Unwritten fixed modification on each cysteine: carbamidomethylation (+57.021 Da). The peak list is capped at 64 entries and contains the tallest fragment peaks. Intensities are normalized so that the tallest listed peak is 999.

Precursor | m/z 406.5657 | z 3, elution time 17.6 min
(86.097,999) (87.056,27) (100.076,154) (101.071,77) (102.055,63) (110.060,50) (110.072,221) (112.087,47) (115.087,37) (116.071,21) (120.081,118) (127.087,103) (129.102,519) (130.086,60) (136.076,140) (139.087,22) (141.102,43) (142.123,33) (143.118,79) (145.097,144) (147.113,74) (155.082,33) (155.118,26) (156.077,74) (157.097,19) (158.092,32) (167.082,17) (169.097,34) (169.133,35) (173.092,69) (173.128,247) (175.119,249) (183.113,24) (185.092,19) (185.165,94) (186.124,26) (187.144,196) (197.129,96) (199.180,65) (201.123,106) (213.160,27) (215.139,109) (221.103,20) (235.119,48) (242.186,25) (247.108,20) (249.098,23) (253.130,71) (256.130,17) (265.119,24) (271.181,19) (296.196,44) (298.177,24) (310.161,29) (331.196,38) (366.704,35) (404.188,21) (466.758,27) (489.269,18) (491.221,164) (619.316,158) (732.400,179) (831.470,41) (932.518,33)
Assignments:
86.097 imm. L/I
175.119 y1
732.400 y6
491.221 y4
619.316 y5
145.097 a2
173.092 b2
112.087 imm. R-NH3
831.470 y7
366.704 y6²⁺
155.082 b2-H2O
932.518 y8
158.092 y1-NH3
310.161 y5²⁺
466.758 y8²⁺
87.056 imm. N
404.188 y3
Suggested sequence: ATLTVLKSNDR, probability 99%
Theoretical neutral mass: 1216.6776 Da; Explained intensity: 40%; Backbone bonds with an ion: 8 of 10

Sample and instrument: Digestion: trypsin. These are HCD spectra.